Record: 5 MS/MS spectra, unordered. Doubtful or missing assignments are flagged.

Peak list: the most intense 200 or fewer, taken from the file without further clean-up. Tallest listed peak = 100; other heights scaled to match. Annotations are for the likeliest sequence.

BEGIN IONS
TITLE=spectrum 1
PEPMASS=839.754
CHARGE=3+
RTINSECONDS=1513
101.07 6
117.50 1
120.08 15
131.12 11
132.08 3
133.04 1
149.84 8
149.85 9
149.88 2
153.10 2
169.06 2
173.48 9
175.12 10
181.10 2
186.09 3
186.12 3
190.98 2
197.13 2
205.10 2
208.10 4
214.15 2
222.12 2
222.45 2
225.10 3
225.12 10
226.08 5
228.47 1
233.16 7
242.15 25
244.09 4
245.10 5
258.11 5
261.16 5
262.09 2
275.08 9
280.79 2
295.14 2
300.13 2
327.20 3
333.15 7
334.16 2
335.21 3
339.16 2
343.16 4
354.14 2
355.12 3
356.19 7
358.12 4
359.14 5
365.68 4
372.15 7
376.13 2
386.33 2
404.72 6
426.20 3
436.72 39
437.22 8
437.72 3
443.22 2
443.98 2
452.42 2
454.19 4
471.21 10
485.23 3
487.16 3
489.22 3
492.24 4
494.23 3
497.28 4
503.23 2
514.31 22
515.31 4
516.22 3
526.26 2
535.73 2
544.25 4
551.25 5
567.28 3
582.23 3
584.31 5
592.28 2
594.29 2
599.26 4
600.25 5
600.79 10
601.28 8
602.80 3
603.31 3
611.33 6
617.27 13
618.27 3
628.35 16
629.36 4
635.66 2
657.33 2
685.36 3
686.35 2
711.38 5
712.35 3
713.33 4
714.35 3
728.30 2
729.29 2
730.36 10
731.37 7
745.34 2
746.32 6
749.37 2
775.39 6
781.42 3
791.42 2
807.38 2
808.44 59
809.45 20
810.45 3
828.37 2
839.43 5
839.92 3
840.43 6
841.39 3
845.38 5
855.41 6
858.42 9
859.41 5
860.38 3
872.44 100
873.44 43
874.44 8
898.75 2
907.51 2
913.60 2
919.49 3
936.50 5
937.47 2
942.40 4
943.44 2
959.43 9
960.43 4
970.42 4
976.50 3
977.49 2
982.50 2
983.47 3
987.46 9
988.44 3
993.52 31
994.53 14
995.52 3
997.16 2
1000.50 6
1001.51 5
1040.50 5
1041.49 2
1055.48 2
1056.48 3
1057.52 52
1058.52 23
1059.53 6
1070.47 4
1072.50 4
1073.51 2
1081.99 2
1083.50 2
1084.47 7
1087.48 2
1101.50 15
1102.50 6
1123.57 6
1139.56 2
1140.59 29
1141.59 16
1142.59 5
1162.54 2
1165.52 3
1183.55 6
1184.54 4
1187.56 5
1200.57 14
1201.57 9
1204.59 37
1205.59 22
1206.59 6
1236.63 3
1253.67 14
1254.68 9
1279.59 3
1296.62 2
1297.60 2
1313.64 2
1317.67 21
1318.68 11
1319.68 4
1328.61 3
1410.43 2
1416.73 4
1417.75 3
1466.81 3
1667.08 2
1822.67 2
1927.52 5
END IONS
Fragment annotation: 101.07 = immonium Q, 120.08 = immonium F, 133.04 = immonium C(cam), 175.12 = y1+, 186.09 = int(GQ), 205.10 = int(FG), 214.15 = a2+, 225.12 = b2-NH3+, 226.08 = int(EN-H2O), 233.16 = int(LF-CO), 242.15 = b2+, 244.09 = int(EN), 245.10 = int(PM[+15.9949]), 258.11 = int(QE), 261.16 = int(LF), 262.09 = int(C[+57.0215]T), 275.08 = int(NC[+57.0215]), 327.20 = int(NVL), 333.15 = int(FGQ), 334.16 = int(FGQ) isotope, 343.16 = int(ENV), 354.14 = int(QEN-H2O), 356.19 = b3+, 358.12 = int(NC[+57.0215]T-H2O), 359.14 = int(PM[+15.9949]N), 372.15 = int(QEN), 376.13 = int(NC[+57.0215]T), 404.72 = y6-CH4SO++, 436.72 = y6++, 437.22 = y6++ isotope, 437.72 = y6++ 2nd isotope, 485.23 = int(LQEN), 489.22 = int(NC[+57.0215]TL), 492.24 = y7-NH3++, 497.28 = y3-NH3+, 514.31 = y3+, 515.31 = y3+ isotope, 516.22 = b4+, 594.29 = y9-NH3++, 599.26 = b5-H2O+, 602.80 = y9++, 611.33 = y4-NH3+, 617.27 = b5+, 618.27 = b5+ isotope, 628.35 = y4+, 629.36 = y4+ isotope, 713.33 = b6-NH3+, 730.36 = b6+, 731.37 = b6+ isotope, 775.39 = y5+, 808.44 = y6-CH4SO+, 809.45 = y6-CH4SO+ isotope, 810.45 = y6-CH4SO+ 2nd isotope, 841.39 = b7-NH3+, 855.41 = y6-NH3+, 858.42 = b7+, 872.44 = y6+, 873.44 = y6+ isotope, 874.44 = y6+ 2nd isotope, 936.50 = y7-CH4SO+, 970.42 = b8-NH3+, 983.47 = y7-NH3+, 987.46 = b8+, 993.52 = y8-CH4SO+, 994.53 = y8-CH4SO+ isotope, 1000.50 = y7+, 1040.50 = y8-NH3+, 1057.52 = y8+, 1058.52 = y8+ isotope, 1059.53 = y8+ 2nd isotope, 1073.51 = a9+, 1083.50 = b9-H2O+, 1084.47 = b9-NH3+, 1101.50 = b9+, 1102.50 = b9+ isotope, 1140.59 = y9-CH4SO+, 1141.59 = y9-CH4SO+ isotope, 1142.59 = y9-CH4SO+ 2nd isotope, 1183.55 = b10-NH3+, 1187.56 = y9-NH3+, 1200.57 = b10+, 1201.57 = b10+ isotope, 1204.59 = y9+, 1205.59 = y9+ isotope, 1206.59 = y9+ 2nd isotope, 1253.67 = y10-CH4SO+, 1254.68 = y10-CH4SO+ isotope, 1296.62 = b11-NH3+, 1313.64 = b11+, 1317.67 = y10+, 1318.68 = y10+ isotope, 1319.68 = y10+ 2nd isotope, 1416.73 = y11+, 1417.75 = y11+ isotope
Top hit: IQNC[+57.0215]TLQENVLFGQPM[+15.9949]NPK[+114.0429]R
Reliability: 90%
Species: Mus musculus; Residues whose order the peaks leave open: I1-Q2, P18-K19

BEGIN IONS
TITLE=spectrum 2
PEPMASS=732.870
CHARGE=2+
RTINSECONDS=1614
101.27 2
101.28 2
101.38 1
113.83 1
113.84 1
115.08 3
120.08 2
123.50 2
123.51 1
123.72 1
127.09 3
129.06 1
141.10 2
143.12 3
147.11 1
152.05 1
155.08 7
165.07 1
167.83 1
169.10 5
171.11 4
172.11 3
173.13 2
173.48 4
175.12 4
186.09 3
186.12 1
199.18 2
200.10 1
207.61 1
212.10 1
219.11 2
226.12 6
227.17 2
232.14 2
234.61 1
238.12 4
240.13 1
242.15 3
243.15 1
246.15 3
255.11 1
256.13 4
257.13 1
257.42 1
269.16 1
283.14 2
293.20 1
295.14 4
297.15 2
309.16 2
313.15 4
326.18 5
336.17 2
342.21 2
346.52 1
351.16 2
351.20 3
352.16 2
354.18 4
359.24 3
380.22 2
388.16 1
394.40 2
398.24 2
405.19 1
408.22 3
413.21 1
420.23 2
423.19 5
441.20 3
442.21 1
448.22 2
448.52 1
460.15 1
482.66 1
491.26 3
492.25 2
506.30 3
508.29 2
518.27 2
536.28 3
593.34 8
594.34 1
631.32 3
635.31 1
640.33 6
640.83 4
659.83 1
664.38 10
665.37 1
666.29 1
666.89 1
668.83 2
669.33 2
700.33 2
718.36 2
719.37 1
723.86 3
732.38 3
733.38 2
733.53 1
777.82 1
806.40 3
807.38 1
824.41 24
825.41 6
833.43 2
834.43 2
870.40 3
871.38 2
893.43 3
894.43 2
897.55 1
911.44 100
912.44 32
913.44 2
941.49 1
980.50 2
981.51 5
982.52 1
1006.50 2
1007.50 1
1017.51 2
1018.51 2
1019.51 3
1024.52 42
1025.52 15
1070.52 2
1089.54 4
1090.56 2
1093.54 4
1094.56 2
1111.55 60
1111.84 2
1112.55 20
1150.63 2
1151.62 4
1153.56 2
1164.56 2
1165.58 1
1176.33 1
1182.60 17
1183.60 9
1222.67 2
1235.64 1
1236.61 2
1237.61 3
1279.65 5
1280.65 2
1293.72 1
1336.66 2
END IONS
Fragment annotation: 120.08 = immonium F, 127.09 = int(GP-CO), 129.06 = b2+, 141.10 = int(PA-CO), 155.08 = int(GP), 169.10 = int(PA), 175.12 = y1+, 186.09 = b3+, 226.12 = int(AGP), 238.12 = int(PAS-H2O), 246.15 = y2+, 256.13 = int(PAS), 283.14 = b4+, 297.15 = int(AGPA), 313.15 = int(GPAS), 326.18 = a5+, 336.17 = b5-H2O+, 342.21 = y3-NH3+, 354.18 = b5+, 359.24 = y3+, 413.21 = a6+, 423.19 = b6-H2O+, 441.20 = b6+, 442.21 = b6+ isotope, 506.30 = y4+, 536.28 = b7-H2O+, 593.34 = y5+, 594.34 = y5+ isotope, 631.32 = y12-H2O++, 640.33 = y12++, 640.83 = y12++ isotope, 659.83 = y13-H2O++, 664.38 = y6+, 668.83 = y13++, 669.33 = y13++ isotope, 723.86 = precursor-H2O++, 806.40 = y7-H2O+, 807.38 = y7-NH3+, 824.41 = y7+, 825.41 = y7+ isotope, 893.43 = y8-H2O+, 894.43 = y8-H2O+ isotope, 911.44 = y8+, 912.44 = y8+ isotope, 913.44 = y8+ 2nd isotope, 1006.50 = y9-H2O+, 1007.50 = y9-H2O+ isotope, 1024.52 = y9+, 1025.52 = y9+ isotope, 1093.54 = y10-H2O+, 1111.55 = y10+, 1112.55 = y10+ isotope, 1164.56 = y11-H2O+, 1165.58 = y11-NH3+, 1182.60 = y11+, 1183.60 = y11+ isotope, 1279.65 = y12+, 1280.65 = y12+ isotope, 1336.66 = y13+
Top hit: GAGPASISC[+57.0215]ASFLAR
Reliability: 99%
Species: Mus musculus; Residues whose order the peaks leave open: G1-A2

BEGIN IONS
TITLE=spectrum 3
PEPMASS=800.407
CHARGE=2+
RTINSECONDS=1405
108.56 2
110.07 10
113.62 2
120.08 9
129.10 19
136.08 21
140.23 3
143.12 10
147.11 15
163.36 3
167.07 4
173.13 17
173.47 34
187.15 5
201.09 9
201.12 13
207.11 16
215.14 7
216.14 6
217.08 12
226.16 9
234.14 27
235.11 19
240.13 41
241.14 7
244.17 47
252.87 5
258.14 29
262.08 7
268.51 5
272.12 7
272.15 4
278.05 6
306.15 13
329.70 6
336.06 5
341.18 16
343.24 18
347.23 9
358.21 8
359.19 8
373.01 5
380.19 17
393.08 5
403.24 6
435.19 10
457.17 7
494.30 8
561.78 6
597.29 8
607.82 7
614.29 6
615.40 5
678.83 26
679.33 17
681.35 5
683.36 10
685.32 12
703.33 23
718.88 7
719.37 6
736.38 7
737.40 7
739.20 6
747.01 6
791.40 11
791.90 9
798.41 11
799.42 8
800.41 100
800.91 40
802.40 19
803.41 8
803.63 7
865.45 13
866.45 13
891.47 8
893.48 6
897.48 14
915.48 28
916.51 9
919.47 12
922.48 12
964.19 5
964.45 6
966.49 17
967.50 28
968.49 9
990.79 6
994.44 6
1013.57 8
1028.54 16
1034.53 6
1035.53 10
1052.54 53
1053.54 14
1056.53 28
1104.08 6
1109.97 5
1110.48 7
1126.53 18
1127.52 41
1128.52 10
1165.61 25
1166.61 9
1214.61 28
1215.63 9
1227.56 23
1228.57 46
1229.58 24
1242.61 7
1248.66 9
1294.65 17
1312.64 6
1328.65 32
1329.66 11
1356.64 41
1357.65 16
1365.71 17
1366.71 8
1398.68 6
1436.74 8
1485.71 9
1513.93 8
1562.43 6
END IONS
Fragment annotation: no ion series assigned
Top hit: no confident match

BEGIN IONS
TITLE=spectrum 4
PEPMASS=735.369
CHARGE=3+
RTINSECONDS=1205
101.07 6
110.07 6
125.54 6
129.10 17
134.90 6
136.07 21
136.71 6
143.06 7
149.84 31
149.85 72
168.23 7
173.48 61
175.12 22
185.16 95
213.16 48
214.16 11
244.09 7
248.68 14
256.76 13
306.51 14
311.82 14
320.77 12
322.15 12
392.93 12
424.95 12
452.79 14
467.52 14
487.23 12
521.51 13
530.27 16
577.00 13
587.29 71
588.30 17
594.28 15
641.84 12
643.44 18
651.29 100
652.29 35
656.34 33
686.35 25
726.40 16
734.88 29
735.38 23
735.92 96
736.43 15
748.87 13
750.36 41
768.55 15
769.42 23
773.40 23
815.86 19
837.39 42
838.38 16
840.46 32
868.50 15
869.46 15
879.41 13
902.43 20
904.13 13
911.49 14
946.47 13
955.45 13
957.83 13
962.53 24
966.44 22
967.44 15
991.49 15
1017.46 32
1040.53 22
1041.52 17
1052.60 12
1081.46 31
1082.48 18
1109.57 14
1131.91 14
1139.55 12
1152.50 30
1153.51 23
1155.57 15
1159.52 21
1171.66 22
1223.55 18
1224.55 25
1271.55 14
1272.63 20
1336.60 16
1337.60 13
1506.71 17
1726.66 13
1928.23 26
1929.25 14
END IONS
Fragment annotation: 175.12 = y1+, 185.16 = a2+, 213.16 = b2+, 214.16 = b2+ isotope, 587.29 = y6-CH4SO+, 651.29 = y6+, 652.29 = y6+ isotope, 750.36 = y7+, 773.40 = y8-CH4SO+, 837.39 = y8+, 868.50 = b8+, 966.44 = y9+, 967.44 = y9+ isotope, 1017.46 = y10-CH4SO+, 1052.60 = b10+, 1081.46 = y10+, 1152.50 = y11+, 1153.51 = y11+ isotope, 1223.55 = y12+, 1224.55 = y12+ isotope, 1336.60 = y13+, 1337.60 = y13+ isotope, 1506.71 = y15+
Top hit: IVAN[+0.9840]GK[+114.0429]GILAADESVGTM[+15.9949]GNR
Reliability: 90%
Species: Mus musculus; Residues whose order the peaks leave open: I1-V2, A3-K6, G7-I8, G16-N20

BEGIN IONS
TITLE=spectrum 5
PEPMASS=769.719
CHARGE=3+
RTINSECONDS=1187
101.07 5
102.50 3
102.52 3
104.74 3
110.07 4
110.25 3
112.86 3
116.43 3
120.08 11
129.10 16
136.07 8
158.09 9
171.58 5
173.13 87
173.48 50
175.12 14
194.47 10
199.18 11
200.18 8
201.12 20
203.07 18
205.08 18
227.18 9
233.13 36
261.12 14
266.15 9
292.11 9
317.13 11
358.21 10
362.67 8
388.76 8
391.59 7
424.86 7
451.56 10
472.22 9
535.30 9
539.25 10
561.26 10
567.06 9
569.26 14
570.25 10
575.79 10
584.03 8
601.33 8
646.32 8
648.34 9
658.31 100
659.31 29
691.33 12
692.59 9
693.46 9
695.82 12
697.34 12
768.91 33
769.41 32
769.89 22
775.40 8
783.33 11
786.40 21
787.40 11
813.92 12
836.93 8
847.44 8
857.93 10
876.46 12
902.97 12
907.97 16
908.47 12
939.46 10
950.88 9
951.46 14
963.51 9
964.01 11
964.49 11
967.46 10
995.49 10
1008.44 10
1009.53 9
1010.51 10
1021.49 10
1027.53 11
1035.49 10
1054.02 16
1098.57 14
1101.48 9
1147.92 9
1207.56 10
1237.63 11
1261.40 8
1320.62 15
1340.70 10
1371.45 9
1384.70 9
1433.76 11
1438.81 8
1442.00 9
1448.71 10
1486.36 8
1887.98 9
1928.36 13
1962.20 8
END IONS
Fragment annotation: 101.07 = immonium Q, 136.07 = immonium Y, 173.13 = a2+, 201.12 = b2+, 205.08 = y2+, 266.15 = int(PPA), 292.11 = y3+, 561.26 = y6+, 569.26 = int(PPATSD), 658.31 = y7+, 659.31 = y7+ isotope, 695.82 = b12-NH3++, 786.40 = y8+, 787.40 = y8+ isotope, 1009.53 = y10-H2O+, 1010.51 = y10-NH3+, 1027.53 = y10+, 1098.57 = y11+, 1340.70 = y12+
Top hit: SLPYGTAM[+15.9949]EK[+114.0429]AQLKPPATSDA selected as M+1
Reliability: 85%
Species: Mus musculus; Residues whose order the peaks leave open: S1-L2, P3-E9, Q12-L13, P16-T18, D20-A21

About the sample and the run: The analysed material came from Mus musculus. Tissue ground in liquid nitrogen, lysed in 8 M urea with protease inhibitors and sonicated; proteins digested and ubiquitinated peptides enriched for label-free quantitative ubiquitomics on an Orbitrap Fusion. Protein digestion was performed with trypsin. Which instrument and fragmentation? Orbitrap Fusion and HCD.